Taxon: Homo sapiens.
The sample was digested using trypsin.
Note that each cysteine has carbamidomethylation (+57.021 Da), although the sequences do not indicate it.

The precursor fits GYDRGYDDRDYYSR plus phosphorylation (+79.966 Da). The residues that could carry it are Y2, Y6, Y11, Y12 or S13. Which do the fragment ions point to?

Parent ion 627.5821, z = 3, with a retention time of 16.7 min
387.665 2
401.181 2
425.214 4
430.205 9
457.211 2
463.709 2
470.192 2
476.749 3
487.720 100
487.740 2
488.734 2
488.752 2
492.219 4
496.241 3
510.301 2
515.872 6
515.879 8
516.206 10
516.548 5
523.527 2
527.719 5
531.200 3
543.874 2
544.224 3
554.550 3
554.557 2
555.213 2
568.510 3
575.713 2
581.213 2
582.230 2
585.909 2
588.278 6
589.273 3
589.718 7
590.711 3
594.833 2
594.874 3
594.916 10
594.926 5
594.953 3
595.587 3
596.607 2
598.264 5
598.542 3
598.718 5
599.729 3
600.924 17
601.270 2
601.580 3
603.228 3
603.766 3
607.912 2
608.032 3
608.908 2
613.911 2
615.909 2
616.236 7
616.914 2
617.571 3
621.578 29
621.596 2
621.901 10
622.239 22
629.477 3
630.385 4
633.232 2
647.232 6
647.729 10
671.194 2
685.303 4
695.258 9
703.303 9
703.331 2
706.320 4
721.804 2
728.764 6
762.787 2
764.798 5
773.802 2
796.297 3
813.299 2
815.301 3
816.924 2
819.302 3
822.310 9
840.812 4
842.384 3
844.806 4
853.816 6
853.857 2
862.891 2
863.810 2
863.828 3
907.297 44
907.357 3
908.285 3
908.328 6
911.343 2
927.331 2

The modification is on Y6: GYDRGY[+79.9663]DDRDYYSR. Supporting ion data: b4 at 492.219 and y10^2+ at 695.258. Fit: Y6, not Y2. Localization to Y6 is in line with y7^2+ at 487.720, y5 at 703.303 and b7 at 907.297; localization to Y11 is not. Fits Y6, not Y12: y7^2+ at 487.720, y5 at 703.303 and b7 at 907.297.

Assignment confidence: secure
Fragment ions: 487.720 y7^2+ | 907.297 b7 | 621.578 precursor-H2O^3+ | 516.206 y11^3+ 13C | 594.916 precursor-H3PO4^3+ | 621.901 precursor-NH3^3+ | 703.303 y5 | 430.205 y6^2+ | 822.310 y12-NH3^2+ | 695.258 y10^2+ | 589.718 b9^2+ | 853.816 b13^2+ | 728.764 b11^2+ | 588.278 y4 | 647.232 b10^2+ | 515.872 y11^3+ | 764.798 y11-NH3^2+ | 598.264 internal RDYY | 844.806 b13-H2O^2+ | 425.214 y3 | 492.219 b4 | 842.384 y6-NH3